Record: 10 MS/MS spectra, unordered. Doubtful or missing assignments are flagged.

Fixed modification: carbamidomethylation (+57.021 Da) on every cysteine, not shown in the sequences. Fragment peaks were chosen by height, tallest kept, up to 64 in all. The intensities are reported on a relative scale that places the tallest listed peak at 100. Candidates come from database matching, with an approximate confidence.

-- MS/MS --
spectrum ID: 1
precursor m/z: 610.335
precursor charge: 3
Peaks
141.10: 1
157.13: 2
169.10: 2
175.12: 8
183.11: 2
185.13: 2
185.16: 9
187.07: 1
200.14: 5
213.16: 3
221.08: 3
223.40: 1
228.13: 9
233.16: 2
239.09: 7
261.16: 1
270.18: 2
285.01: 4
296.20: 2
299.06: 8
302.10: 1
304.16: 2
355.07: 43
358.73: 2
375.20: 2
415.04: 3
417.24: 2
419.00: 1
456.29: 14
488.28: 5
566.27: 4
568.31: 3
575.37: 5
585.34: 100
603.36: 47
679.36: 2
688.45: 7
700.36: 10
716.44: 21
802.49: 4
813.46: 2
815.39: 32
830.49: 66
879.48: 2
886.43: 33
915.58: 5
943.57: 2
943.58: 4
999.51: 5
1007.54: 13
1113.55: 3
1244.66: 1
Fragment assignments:
ion	m/z
y1	175.12
y2	304.16
y3	417.24
y4	488.28
y5	585.34
y6	700.36
y7	815.39
y8	886.43
y9	999.51
y10	1113.55
b4	456.29
b5	603.36
b6	716.44
b6²⁺	358.73
b7	830.49
b8	943.57
b11	1244.66
y5-NH3	568.31
b7-NH3	813.46
a5	575.37
a6	688.45
a7	802.49
a8	915.58
internal PA-CO	141.10
internal LA-CO	157.13
internal PA	169.10
internal LA	185.13
internal VL-CO	185.16
internal AD	187.07
internal LN-CO	200.14
internal VL	213.16
internal LN	228.13
internal LF-CO	233.16
internal LF	261.16
internal ADD	302.10
internal FLN	375.20
Peptide: RSVLFLNLADDPAIER, probability 0.99
Chemical formula: C81H133N23O25; Share of listed intensity explained: 81%; Bond coverage: 12 of 15; Protein match: A-type ATP synthase subunit B (atpB, A0A060HSU8); Measured neutral mass: 1827.983 Da; Order not fixed by the main ion series: R1-L4

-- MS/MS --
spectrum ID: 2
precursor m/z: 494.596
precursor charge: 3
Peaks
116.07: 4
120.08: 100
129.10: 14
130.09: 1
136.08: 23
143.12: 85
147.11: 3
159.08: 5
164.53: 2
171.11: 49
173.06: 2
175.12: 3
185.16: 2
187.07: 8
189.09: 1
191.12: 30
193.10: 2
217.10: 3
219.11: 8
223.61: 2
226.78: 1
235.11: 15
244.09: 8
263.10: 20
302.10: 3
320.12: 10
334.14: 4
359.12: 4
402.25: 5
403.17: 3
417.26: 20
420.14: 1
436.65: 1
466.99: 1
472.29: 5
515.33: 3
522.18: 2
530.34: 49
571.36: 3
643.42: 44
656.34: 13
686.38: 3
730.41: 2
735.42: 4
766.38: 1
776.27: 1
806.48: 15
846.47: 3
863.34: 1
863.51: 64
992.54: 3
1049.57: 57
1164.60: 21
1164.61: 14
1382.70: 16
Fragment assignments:
ion	m/z
y1	147.11
y3	417.26
y4	530.34
y5	643.42
y6	806.48
y7	863.51
y8	992.54
y9	1049.57
y10	1164.60
y11²⁺	656.34
y12	1382.70
b2	171.11
y1-H2O	129.10
y1-NH3	130.09
a2	143.12
internal GE-CO	159.08
internal DG	173.06
internal GE	187.07
internal AF-CO	191.12
internal AF	219.11
internal FD-CO	235.11
internal GEG	244.09
internal FD	263.10
internal DGE	302.10
internal FDG	320.12
internal AFD	334.14
internal DGEG	359.12
Imm-F	120.08
Imm-Y	136.08
Peptide: VAFDGEGYILNRK, probability 0.99
Chemical formula: C67H104N18O20; Share of listed intensity explained: 90%; Bond coverage: 11 of 12; Protein match: Putative digeranylgeranylglycerophospholipid reductase (NVIE_012510, A0A060HFV5); Measured neutral mass: 1480.766 Da; Order not fixed by the main ion series: N11-R12

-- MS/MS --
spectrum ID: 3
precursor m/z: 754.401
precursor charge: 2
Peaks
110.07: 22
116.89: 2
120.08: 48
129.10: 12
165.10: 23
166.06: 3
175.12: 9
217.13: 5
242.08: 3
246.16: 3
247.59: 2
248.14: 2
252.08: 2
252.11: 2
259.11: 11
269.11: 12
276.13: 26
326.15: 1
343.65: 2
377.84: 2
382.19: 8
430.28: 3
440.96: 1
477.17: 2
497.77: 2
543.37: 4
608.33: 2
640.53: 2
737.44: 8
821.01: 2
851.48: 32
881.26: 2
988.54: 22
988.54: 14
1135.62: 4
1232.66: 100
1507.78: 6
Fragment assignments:
ion	m/z
y1	175.12
y2	246.16
y4	430.28
y5	543.37
y7	737.44
y8	851.48
y9	988.54
y10	1135.62
y11	1232.66
b2	276.13
y11-NH3²⁺	608.33
b2-NH3	259.11
a2	248.14
internal HN	252.11
internal PFH	382.19
Imm-H	110.07
Imm-F	120.08
Peptide: FQPFHNGHLALAR, probability 0.99
Chemical formula: C70H102N22O16; Share of listed intensity explained: 74%; Bond coverage: 9 of 12; Protein match: Nicotinamide-nucleotide adenylyltransferase (NVIE_022370, A0A060HM07); Measured neutral mass: 1506.787 Da; Order not fixed by the main ion series: F1-Q2, G7-H8, A10-L11

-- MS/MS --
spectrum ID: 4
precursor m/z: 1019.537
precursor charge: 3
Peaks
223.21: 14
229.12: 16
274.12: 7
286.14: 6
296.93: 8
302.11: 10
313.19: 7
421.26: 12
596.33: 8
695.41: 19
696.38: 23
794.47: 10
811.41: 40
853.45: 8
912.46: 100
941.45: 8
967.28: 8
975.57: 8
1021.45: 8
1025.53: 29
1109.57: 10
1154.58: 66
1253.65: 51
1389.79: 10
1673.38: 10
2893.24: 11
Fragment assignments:
ion	m/z
y3	421.26
y6	696.38
y7	811.41
y8	912.46
y10	1154.58
y11	1253.65
b10²⁺	596.33
b12	1389.79
y20-H2O²⁺	1109.57
internal EV	229.12
internal VEG	286.14
internal PKLQEV	695.41
Peptide: ALTFYPKLQEVVEGEVVEITDFGAFVR, probability 0.90
Chemical formula: C143H218N32O42; Share of listed intensity explained: 71%; Bond coverage: 8 of 26; Protein match: DNA-directed RNA polymerase subunit Rpo7 (rpoE', A0A060HG43); Measured neutral mass: 3055.589 Da; Order not fixed by the main ion series: A1-E10, E13-V16, E18-I19, F22-A24, F25-R27

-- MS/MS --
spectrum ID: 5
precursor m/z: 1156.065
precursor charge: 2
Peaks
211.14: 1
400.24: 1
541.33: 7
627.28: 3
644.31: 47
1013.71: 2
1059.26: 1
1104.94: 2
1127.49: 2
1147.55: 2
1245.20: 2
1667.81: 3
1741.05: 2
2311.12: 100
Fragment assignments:
ion	m/z
y5	541.33
y14	1667.81
b3	400.24
b5	644.31
b5-NH3	627.28
parent-NH3²⁺	1147.55
parent	2311.12
Peptide: SRREDPELMYMSQFPLLAQ, probability 0.60 or something else, probability 0.40
Measured neutral mass: 2310.115 Da

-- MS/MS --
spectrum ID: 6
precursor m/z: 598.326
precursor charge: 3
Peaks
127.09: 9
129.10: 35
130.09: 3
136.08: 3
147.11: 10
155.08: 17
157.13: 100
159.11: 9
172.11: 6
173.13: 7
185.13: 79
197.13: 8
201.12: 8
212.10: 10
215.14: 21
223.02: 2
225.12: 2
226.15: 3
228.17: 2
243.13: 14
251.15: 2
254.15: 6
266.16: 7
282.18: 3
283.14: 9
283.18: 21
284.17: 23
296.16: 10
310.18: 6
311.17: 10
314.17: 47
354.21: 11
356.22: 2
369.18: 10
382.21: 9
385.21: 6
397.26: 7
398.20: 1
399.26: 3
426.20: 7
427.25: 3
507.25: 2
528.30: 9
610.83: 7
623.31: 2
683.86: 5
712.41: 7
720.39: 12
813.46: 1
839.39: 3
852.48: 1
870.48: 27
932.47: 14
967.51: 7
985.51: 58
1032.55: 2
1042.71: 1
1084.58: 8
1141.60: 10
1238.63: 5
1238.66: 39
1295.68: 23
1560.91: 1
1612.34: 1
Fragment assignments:
ion	m/z
y1	147.11
y2	284.17
y3	397.26
y4	528.30
y6	712.41
y7	813.46
y8	870.48
y9	985.51
y10	1084.58
y11	1141.60
y12	1238.66
y13	1295.68
y14²⁺	683.86
b2	185.13
b3	314.17
b4	427.25
y1-H2O	129.10
y1-NH3	130.09
y2-H2O	266.16
y8-H2O	852.48
y9-H2O	967.51
y12-H2O²⁺	610.83
b3-H2O	296.16
a2	157.13
a4	399.26
internal GP-CO	127.09
internal GP	155.08
internal TI-H2O	197.13
internal GPG	212.10
internal TI	215.14
internal LE-H2O	225.12
internal LE	243.13
internal LH	251.15
internal PGV	254.15
internal AGPG	283.14
internal GPGV	311.17
internal LEI	356.22
internal PGVD	369.18
internal PGVDG	426.20
Peptide: ALEIAGPGVDGTIAMLHK, probability 0.99
Chemical formula: C79H133N21O24S; Share of listed intensity explained: 82%; Bond coverage: 15 of 17; Protein match: Putative ferritin, Dps family protein (dps5, A0A060HW00); Measured neutral mass: 1791.956 Da; Order not fixed by the main ion series: A1-L2, I13-A14

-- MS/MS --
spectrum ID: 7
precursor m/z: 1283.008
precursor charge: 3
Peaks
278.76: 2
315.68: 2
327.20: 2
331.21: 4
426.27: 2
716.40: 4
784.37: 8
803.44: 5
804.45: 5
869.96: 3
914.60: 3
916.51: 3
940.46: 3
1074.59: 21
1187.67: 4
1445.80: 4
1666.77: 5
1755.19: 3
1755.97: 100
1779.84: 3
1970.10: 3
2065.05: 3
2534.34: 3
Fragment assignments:
ion	m/z
y3	331.21
y8	716.40
y9	803.44
y10	916.51
y12	1074.59
y13	1187.67
y19	1755.97
b14²⁺	784.37
b15	1666.77
y19-NH3²⁺	869.96
internal IVN	327.20
y9 13C	804.45
Peptide: LFGGNNDNRFVEGFVIVNVPVDSGLLGTLSGGTAVVGR, probability 0.60 or something else, probability 0.40
Measured neutral mass: 3846.002 Da

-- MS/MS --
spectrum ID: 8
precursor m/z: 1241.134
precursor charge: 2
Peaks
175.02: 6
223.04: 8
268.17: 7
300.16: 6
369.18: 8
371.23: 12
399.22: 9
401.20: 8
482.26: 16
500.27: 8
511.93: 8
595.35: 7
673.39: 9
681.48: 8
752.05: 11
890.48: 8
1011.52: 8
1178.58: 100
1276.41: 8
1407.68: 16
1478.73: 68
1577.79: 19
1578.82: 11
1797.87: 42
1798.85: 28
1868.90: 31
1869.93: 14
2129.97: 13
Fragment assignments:
ion	m/z
y6	673.39
y11	1178.58
y13	1407.68
y14	1478.73
y15	1577.79
y17	1797.87
y18	1868.90
b4	399.22
b5	500.27
y3-H2O	371.23
b5-H2O	482.26
b6-H2O	595.35
Peptide: LDVATLAGYVATQGGNNYGNLELK, probability 0.90
Chemical formula: C109H173N29O37; Share of listed intensity explained: 68%; Bond coverage: 9 of 23; Protein match: Uncharacterized protein (NVIE_026600, A0A060HK99); Measured neutral mass: 2480.253 Da; Order not fixed by the main ion series: L1-A4, G8-Y9, T12-Q13, G14-Y18, G19-K24

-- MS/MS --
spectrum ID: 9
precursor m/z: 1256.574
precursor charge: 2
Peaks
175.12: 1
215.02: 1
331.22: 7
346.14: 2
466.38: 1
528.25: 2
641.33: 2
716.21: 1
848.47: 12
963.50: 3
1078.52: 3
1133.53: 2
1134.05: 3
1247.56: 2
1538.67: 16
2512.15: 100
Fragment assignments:
ion	m/z
y1	175.12
y2	331.22
y7	848.47
y8	963.50
y13	1538.67
y20²⁺	1133.53
b3	346.14
b6-H2O	641.33
parent-H2O²⁺	1247.56
parent	2512.15
Peptide: MDVITVTVDCGQDDDFAGIERR, probability 0.90
Chemical formula: C103H166N30O39S2; Share of listed intensity explained: 93%; Bond coverage: 7 of 21; Protein match: Argininosuccinate synthase (argG, A0A060HL48); Measured neutral mass: 2511.133 Da; Order not fixed by the main ion series: M1-D2, I4-D9, C10-D14, F16-E20

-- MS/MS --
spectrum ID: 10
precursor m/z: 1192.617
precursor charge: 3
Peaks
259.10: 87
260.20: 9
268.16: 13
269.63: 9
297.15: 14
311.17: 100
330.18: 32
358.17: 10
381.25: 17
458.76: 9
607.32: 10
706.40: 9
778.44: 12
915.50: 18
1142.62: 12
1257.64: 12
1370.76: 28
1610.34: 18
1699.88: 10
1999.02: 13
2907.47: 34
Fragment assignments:
ion	m/z
y2	260.20
y7	778.44
y8	915.50
y10	1142.62
y11	1257.64
y12	1370.76
y15	1699.88
y18	1999.02
b3	259.10
b4	358.17
a4	330.18
internal PAQ	297.15
internal PVN	311.17
internal PVNPAQ	607.32
Peptide: SNGVPVNPAQVNSAEIADLDTLIDNIHAQGYVIK, probability 0.90
Chemical formula: C156H251N43O53; Share of listed intensity explained: 77%; Bond coverage: 10 of 33; Protein match: NodB homology domain-containing protein (NVIE_003000, A0A060HCN6); Measured neutral mass: 3574.829 Da; Order not fixed by the main ion series: S1-G3, P5-I16, A17-L19, D20-L22, N25-I26, A28-V32, I33-K34

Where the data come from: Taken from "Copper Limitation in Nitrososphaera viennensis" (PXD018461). The sample was sourced from Nitrososphaera viennensis EN76. The study examines how the soil ammonia-oxidizing archaeon Nitrososphaera viennensis responds to copper limitation induced by the chelator TETA. Transcriptomics compared copper-limited and copper-replete cultures. Proteomics covered only two copper-limited cultures harvested on day 13, with no control proteomes. The digest was prepared with trypsin. The mass spectrometer used for acquisition was Q Exactive Plus. These are deconvoluted peaks, so an ion of higher charge, the precursor included, can appear at its 1+ m/z.